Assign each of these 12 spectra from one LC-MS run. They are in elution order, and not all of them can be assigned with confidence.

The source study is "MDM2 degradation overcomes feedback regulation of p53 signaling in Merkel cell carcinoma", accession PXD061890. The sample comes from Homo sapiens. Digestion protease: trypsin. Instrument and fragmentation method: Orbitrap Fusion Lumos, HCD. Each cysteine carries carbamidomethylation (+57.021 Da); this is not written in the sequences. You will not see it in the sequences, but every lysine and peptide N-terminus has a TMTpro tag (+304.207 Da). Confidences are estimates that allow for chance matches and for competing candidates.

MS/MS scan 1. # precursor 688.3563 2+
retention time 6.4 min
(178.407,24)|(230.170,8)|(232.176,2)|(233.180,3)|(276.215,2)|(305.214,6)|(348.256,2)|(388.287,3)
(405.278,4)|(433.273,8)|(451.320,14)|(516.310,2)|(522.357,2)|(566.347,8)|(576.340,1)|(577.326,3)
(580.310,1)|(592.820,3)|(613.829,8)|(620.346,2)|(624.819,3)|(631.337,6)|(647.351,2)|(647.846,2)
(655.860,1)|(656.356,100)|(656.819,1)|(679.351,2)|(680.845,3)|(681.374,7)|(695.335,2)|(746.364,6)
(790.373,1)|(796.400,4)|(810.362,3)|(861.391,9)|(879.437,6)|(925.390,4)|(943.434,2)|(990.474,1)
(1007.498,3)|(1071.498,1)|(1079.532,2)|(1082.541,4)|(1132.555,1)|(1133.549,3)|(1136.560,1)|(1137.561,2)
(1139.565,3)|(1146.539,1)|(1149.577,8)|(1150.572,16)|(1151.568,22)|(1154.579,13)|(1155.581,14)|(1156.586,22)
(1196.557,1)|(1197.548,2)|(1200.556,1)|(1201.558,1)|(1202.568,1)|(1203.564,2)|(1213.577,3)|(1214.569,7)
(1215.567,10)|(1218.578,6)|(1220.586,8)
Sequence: GMSDDDK
Estimated confidence: tentative, 55%
Assignments:
ion	m/z
y1	451.320
y2	566.347
y3	681.374
y4	796.400
b3	580.310
b4	695.335
b5	810.362
b6	925.390
precursor-H2O 2+	679.351
whole tag	305.214

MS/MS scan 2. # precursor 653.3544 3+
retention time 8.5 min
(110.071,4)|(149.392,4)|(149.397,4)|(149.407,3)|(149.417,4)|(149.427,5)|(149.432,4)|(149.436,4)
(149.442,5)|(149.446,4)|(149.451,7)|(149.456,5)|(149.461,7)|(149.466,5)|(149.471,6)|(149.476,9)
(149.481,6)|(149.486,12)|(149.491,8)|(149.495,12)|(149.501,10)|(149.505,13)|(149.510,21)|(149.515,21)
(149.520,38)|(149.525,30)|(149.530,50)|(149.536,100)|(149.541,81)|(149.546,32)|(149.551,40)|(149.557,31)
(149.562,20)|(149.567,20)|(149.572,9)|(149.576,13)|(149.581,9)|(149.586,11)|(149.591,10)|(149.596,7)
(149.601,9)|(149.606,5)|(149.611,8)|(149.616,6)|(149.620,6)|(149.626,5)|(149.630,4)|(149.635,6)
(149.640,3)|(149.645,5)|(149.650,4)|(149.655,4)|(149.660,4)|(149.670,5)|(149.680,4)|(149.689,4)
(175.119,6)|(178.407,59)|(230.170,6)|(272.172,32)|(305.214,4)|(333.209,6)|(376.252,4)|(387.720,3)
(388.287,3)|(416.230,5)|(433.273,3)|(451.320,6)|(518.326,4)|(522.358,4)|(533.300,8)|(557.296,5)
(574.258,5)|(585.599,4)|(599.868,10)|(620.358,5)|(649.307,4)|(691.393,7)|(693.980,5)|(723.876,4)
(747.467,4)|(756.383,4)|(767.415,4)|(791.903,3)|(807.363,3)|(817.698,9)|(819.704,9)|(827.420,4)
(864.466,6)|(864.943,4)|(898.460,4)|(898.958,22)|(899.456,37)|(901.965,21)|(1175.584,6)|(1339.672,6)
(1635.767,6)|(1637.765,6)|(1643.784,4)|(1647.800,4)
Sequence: none found

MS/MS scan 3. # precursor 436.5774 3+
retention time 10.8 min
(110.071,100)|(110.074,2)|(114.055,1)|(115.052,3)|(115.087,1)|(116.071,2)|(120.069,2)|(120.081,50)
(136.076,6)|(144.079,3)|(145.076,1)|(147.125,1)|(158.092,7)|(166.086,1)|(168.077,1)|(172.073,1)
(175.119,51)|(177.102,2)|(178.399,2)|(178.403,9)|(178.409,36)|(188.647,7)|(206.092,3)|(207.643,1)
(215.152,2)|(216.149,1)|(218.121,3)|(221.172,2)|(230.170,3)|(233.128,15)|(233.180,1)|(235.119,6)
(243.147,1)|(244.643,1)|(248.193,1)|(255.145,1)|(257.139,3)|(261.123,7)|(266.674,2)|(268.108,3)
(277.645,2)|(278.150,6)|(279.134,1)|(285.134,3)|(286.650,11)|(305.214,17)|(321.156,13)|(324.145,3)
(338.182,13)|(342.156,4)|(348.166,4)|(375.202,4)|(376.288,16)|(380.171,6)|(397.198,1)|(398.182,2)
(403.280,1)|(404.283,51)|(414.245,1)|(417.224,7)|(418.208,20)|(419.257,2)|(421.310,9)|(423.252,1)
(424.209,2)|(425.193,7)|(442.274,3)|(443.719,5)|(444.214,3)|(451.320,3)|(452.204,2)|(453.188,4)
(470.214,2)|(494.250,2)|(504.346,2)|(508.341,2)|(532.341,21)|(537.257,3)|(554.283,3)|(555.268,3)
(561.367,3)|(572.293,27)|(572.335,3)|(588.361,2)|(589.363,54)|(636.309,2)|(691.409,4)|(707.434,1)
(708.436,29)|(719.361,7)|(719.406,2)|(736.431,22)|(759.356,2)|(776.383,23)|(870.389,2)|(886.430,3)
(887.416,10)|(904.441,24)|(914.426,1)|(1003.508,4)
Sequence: VQGFHPYR
Estimated confidence: firm, 99%
Monoisotopic mass: 1306.7107 Da | Bonds covered: 7 of 7 | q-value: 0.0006 | Taxon: Homo sapiens | Cleavage: one end was not made by the enzyme
Assignments:
ion	m/z
y1	175.119
y2	338.182
y3 2+	218.121
y4	572.293
y4 2+	286.650
y5	719.361
y6	776.383
y7	904.441
b1	404.283
b2	532.341
b3	589.363
b4	736.431
y1-NH3	158.092
y2-NH3	321.156
y3-H2O	417.224
y3-NH3	418.208
y4-H2O	554.283
y4-NH3	555.268
y6-NH3	759.356
y7-NH3	887.416
y7-NH3 2+	444.214
b3-NH3	572.335
b4-NH3	719.406
a1	376.288
a2	504.346
a3	561.367
a4	708.436
internal PY-CO	233.128
internal HP	235.119
internal FH-CO	257.139
internal PY	261.123
internal FH	285.134
internal GFH	342.156
internal HPY	398.182
internal QGFH	470.214
imm. H	110.071
imm. F	120.081
imm. Y	136.076
whole tag	305.214

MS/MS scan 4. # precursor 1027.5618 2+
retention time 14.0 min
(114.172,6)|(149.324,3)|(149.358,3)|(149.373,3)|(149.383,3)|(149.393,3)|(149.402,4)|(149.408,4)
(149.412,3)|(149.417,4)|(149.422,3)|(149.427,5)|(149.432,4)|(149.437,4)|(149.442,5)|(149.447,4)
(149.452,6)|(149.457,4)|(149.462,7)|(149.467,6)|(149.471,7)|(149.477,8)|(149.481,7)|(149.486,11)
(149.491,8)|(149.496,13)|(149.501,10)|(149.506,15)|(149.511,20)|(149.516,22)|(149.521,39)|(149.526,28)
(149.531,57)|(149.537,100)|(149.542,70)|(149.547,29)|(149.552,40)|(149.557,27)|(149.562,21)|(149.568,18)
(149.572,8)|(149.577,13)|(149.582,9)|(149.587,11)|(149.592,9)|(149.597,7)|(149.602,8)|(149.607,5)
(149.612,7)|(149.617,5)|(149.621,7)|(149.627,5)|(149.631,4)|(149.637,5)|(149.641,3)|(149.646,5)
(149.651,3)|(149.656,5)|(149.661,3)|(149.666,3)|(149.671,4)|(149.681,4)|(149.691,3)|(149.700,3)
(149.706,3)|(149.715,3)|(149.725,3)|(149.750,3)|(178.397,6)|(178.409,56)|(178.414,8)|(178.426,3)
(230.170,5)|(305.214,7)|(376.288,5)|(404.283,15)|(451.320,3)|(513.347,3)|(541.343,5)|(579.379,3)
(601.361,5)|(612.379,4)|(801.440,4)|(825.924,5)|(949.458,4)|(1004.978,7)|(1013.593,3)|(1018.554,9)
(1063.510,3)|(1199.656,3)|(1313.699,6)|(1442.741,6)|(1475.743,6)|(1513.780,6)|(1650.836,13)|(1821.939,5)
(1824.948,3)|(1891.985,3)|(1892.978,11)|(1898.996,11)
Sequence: VHAENGELVAEGAK, carrying a sodium ion in place of a proton (+21.982 Da) at an undetermined site
Estimated confidence: tentative, 40%
Assignments:
ion	m/z
y1	451.320
y3	579.379
y5	801.440
y7	1013.593
y9	1199.656
y10	1313.699
y11	1442.741
y12	1513.780
y13	1650.836
y13 2+	825.924
b1	404.283
b2	541.343
b3	612.379
b11	1475.743
a1	376.288
a2	513.347
precursor-H2O 2+	1018.554
whole tag	305.214

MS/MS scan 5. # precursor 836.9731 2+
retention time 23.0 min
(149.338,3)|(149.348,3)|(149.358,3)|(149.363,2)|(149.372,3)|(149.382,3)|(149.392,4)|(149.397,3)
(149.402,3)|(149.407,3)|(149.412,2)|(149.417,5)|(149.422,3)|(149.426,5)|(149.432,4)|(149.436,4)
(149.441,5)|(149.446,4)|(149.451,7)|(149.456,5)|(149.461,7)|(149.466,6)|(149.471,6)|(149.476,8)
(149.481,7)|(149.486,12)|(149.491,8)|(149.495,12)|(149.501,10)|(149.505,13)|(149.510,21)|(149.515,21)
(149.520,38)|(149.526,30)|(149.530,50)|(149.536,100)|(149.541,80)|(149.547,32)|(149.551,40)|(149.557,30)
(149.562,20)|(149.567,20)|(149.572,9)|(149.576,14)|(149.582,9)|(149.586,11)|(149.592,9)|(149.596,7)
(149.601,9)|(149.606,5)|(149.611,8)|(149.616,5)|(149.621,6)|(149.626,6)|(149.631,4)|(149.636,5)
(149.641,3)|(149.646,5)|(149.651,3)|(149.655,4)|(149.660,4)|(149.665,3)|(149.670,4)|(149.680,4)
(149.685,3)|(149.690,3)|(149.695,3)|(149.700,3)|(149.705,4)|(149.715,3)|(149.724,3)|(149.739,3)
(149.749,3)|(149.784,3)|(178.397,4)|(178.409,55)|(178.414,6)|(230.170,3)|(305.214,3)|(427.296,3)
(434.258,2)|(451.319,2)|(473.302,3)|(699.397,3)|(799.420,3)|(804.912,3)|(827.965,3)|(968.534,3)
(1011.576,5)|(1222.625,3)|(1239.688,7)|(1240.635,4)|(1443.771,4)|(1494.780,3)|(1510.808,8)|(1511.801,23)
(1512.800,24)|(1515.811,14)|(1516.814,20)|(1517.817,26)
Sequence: no confident match

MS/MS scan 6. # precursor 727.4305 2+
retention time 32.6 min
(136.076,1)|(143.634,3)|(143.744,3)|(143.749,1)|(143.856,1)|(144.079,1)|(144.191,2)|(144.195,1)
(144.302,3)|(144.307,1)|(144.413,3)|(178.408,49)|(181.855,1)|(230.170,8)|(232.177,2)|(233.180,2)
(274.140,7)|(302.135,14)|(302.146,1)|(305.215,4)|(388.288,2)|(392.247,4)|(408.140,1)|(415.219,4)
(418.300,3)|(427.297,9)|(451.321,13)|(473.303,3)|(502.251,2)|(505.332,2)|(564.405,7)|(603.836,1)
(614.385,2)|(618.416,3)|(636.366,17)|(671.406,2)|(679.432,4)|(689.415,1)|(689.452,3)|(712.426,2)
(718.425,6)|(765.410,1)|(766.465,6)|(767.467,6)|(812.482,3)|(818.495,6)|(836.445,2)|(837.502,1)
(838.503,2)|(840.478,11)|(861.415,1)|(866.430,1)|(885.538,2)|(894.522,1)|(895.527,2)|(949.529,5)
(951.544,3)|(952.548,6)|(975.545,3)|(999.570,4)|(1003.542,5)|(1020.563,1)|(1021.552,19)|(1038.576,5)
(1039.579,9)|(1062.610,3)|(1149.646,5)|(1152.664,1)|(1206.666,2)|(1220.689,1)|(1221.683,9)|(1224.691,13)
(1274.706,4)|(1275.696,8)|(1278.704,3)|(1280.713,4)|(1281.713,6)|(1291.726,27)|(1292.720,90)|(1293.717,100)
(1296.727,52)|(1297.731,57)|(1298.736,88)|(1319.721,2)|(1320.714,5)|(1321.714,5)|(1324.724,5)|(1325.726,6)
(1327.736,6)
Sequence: SILAEYK with a sodium ion in place of a proton (+21.982 Da) (unlocalised)
Estimated confidence: tentative, 40%
Assignments:
ion	m/z
y1	451.321
y2	614.385
y3	765.410
y4	836.445
y5	949.529
y6	1062.610
b1	392.247
b2	505.332
b3	618.416
b4	689.452
b5	840.478
b6	1003.542
a5	812.482
a6	975.545
precursor-H2O 2+	718.425
imm. Y	136.076
whole tag	305.215

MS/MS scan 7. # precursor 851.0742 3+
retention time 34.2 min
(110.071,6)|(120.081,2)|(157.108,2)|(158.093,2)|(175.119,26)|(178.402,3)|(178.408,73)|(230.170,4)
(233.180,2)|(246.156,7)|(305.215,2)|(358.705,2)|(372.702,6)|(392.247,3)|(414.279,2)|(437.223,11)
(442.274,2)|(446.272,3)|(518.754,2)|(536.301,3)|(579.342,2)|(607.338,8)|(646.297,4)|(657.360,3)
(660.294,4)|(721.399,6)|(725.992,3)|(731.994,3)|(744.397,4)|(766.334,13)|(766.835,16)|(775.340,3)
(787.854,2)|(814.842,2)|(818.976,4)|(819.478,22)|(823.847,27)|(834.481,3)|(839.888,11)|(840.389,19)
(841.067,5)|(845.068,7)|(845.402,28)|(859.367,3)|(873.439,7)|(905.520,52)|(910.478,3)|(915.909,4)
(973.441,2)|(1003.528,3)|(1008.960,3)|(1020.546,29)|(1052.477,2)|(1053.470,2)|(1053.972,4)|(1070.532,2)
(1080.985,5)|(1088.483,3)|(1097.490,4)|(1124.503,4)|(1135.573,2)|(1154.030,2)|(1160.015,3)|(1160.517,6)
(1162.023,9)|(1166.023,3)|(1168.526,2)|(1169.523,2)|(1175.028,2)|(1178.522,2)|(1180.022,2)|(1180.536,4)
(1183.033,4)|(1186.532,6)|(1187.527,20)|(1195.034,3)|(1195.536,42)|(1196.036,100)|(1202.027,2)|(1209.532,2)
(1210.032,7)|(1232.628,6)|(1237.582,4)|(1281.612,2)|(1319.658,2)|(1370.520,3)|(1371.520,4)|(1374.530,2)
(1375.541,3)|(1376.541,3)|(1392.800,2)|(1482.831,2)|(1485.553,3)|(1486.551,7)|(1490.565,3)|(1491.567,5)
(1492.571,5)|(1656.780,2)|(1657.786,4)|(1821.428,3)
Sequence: no peptide assigned

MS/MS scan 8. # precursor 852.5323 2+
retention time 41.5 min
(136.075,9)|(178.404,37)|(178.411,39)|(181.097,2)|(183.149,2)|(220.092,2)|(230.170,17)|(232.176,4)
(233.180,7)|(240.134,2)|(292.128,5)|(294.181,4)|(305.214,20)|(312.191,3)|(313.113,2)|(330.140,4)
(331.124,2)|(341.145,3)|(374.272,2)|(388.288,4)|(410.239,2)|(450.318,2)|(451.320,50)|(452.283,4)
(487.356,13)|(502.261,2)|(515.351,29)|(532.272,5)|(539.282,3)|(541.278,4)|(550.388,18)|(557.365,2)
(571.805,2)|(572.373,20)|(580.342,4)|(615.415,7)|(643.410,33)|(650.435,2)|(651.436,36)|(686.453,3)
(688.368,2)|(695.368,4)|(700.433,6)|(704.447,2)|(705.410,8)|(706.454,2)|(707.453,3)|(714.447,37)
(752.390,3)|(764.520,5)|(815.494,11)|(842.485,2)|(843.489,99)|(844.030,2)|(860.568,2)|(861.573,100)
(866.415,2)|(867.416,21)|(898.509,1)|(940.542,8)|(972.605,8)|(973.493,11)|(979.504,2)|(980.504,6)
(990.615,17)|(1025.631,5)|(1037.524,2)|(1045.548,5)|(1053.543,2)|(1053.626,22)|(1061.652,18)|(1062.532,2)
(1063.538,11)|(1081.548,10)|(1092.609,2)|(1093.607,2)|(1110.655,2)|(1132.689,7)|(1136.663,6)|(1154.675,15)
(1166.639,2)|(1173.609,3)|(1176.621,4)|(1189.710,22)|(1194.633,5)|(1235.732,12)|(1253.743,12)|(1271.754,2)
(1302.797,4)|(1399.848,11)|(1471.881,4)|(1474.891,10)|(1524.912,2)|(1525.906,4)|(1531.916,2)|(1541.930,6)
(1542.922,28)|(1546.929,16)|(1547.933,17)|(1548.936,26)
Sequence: PLGAAEPITVK
Estimated confidence: firm, 99%
Monoisotopic mass: 1703.0479 Da | Bonds covered: 10 of 10 | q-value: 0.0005 | Taxon: Homo sapiens
Assignments:
ion	m/z
y1	451.320
y2	550.388
y3	651.436
y4	764.520
y5	861.573
y6	990.615
y7	1061.652
y8	1132.689
y9	1189.710
y10	1302.797
b2	515.351
b3	572.373
b4	643.410
b5	714.447
b6	843.489
b7	940.542
b8	1053.626
b9	1154.675
b10	1253.743
y6-H2O	972.605
b9-H2O	1136.663
b10-H2O	1235.732
a1	374.272
a2	487.356
a4	615.415
a5	686.453
a6	815.494
a8	1025.631
internal PIT-H2O	294.181
internal PIT	312.191
whole tag	305.214

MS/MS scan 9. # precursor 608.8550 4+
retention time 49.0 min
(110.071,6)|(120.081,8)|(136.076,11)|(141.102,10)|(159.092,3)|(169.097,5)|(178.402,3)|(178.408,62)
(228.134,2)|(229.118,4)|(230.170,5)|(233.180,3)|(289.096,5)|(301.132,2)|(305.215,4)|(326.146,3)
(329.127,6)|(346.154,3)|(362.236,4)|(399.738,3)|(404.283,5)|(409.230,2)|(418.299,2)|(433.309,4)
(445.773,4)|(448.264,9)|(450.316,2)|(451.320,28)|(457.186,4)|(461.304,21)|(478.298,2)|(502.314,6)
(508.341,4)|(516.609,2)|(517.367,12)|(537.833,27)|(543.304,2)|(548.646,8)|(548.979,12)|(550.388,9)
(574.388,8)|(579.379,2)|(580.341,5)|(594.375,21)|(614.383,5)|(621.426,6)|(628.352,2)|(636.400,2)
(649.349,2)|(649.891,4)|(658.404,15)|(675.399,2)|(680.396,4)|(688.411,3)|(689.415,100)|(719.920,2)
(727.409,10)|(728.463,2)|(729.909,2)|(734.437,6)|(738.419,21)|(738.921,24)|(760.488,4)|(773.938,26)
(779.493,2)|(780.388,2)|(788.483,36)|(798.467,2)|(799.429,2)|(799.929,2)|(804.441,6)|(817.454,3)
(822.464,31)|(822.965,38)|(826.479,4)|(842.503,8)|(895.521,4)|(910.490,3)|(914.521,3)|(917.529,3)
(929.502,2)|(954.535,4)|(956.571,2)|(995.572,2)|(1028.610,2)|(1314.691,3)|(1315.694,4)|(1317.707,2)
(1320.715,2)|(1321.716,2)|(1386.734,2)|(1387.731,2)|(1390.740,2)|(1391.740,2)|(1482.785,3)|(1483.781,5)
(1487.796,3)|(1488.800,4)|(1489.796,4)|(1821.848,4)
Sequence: GVLDVPACQIAIRPEGK as its M+1 isotope
Estimated confidence: firm, 99%
Monoisotopic mass: 2430.3914 Da | Bonds covered: 15 of 16 | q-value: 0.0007 | Taxon: Homo sapiens
Assignments:
ion	m/z
y1	451.320
y2	508.341
y4	734.437
y5 2+	445.773
y6 2+	502.314
y7 2+	537.833
y8 2+	594.375
y9 2+	658.404
y10 2+	738.419
y11 2+	773.938
y12 2+	822.464
y12 3+	548.646
b1	362.236
b2	461.304
b3	574.388
b4	689.415
b5	788.483
b7	956.571
y9-NH3 2+	649.891
y10-NH3 2+	729.909
a2	433.309
a5	760.488
internal PA-CO	141.102
internal PA	169.097
internal LD	229.118
internal CQ	289.096
internal PAC	329.127
internal PACQ	457.186
whole tag	305.215
y12 3+ isotope	548.979
y10 2+ isotope	738.921
y12 2+ isotope	822.965

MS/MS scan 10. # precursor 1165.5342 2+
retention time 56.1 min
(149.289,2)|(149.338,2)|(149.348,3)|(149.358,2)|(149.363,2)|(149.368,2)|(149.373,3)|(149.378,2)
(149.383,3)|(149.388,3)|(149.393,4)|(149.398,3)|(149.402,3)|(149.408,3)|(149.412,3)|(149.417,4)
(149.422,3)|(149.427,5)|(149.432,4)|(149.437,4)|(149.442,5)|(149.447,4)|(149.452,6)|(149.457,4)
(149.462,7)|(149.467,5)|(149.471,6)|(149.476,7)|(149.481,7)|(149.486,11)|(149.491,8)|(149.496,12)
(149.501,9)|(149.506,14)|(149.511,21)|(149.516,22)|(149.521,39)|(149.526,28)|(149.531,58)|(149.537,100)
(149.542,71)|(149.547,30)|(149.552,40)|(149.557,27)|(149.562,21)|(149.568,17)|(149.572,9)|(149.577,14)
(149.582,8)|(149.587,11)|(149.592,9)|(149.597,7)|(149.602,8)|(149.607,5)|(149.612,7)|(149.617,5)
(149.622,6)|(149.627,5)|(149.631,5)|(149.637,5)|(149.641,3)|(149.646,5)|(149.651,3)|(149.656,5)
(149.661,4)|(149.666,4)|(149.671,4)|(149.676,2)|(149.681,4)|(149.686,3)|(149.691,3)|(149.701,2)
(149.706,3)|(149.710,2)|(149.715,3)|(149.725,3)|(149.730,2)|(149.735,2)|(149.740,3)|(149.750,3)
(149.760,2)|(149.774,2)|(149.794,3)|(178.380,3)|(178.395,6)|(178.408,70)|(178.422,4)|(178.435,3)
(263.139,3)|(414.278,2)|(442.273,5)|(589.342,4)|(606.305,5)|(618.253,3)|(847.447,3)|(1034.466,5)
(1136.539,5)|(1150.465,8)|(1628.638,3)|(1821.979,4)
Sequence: no reliable match

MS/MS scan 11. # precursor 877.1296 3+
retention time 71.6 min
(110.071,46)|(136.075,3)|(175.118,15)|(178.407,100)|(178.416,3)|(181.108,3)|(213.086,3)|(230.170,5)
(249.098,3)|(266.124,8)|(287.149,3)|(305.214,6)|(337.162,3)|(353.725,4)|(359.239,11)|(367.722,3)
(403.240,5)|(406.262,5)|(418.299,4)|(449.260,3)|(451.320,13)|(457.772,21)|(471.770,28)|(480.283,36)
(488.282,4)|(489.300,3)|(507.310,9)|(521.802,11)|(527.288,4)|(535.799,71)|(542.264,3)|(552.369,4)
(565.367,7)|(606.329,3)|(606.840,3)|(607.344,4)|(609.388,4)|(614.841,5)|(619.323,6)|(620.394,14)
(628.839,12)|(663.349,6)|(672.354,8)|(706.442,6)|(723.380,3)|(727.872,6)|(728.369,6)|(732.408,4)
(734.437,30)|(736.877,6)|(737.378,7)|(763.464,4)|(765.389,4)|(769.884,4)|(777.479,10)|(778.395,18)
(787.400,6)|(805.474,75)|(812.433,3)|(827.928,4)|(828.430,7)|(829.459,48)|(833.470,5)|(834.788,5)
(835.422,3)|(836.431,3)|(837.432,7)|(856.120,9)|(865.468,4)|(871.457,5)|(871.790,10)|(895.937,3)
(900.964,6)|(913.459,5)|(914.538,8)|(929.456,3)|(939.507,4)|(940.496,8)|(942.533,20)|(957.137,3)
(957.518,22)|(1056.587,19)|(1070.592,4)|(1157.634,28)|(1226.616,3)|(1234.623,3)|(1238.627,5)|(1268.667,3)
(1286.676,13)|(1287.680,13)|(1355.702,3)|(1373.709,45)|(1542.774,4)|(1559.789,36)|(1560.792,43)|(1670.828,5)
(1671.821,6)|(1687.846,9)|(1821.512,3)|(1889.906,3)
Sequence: TTINAHQWSETVQPIMEALR
Estimated confidence: firm, 99%
Monoisotopic mass: 2628.3655 Da | Bonds covered: 18 of 19 | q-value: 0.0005 | Taxon: Homo sapiens | Cleavage: one end was not made by the enzyme
Assignments:
ion	m/z
y1	175.118
y3	359.239
y4	488.282
y5	619.323
y6	732.408
y7	829.459
y8	957.518
y9	1056.587
y10	1157.634
y11	1286.676
y12	1373.709
y13	1559.789
y14	1687.846
b1	406.262
b2	507.310
b3	620.394
b4	734.437
b5	805.474
b6	942.533
b6 2+	471.770
b7	1070.592
b7 2+	535.799
b8 2+	628.839
b9 2+	672.354
b10 2+	736.877
b11 2+	787.400
b13 2+	900.964
y7-NH3	812.433
y8-H2O	939.507
y8-NH3	940.496
y11-H2O	1268.667
y12-H2O	1355.702
y13-NH3	1542.774
y14-NH3	1670.828
y14-H2O 2+	835.422
b2-H2O	489.300
b7-NH3 2+	527.288
b9-H2O 2+	663.349
b10-H2O 2+	727.872
b10-NH3 2+	728.369
b11-H2O 2+	778.395
b12-H2O 2+	827.928
a4	706.442
a5	777.479
a6	914.538
precursor-NH3 3+	871.457
internal HQ	266.124
internal AHQ	337.162
internal PIMEA	542.264
imm. H	110.071
whole tag	305.214
b10 2+ isotope	737.378
b12-H2O 2+ isotope	828.430
precursor-NH3 3+ isotope	871.790
y11 isotope	1287.680
y13 isotope	1560.792
y14-NH3 isotope	1671.821

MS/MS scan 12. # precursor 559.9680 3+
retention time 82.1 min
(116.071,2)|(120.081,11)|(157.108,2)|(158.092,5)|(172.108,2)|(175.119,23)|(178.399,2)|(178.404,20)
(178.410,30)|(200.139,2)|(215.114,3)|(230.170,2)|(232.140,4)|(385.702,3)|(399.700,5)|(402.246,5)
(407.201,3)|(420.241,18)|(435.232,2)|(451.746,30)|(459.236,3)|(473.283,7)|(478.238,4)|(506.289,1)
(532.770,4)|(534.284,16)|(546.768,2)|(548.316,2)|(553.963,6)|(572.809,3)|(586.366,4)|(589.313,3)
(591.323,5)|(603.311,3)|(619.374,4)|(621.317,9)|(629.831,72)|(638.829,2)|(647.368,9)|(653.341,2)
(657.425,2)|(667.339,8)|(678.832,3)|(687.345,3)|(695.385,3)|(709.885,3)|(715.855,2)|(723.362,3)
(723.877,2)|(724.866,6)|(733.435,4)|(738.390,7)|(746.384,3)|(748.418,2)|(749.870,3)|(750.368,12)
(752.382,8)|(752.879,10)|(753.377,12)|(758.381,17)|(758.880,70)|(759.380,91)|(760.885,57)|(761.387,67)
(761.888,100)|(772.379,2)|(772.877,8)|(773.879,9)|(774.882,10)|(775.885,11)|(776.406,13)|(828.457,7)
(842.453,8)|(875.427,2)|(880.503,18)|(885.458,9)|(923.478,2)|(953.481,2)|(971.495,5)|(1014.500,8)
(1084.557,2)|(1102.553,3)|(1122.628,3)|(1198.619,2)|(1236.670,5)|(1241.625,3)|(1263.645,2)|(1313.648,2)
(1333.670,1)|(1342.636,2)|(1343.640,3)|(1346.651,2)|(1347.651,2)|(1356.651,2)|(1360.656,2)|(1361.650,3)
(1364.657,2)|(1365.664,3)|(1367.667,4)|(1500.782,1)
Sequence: DNLEFFLAGIGR with a sodium ion in place of a proton (+21.982 Da); the site is not settled
Estimated confidence: good, 90%
Taxon: Homo sapiens
Assignments:
ion	m/z
y1	175.119
y2	232.140
y4	402.246
y5	473.283
y6	586.366
y7	733.435
y8	880.503
y10 2+	572.809
y11 2+	629.831
b1	420.241
b2	534.284
b3	647.368
b9	1333.670
y1-H2O	157.108
y1-NH3	158.092
y2-NH3	215.114
y9-NH3	1014.500
y11-NH3	1241.625
y11-NH3 2+	621.317
a2	506.289
a3	619.374
precursor-H2O 3+	553.963
imm. F	120.081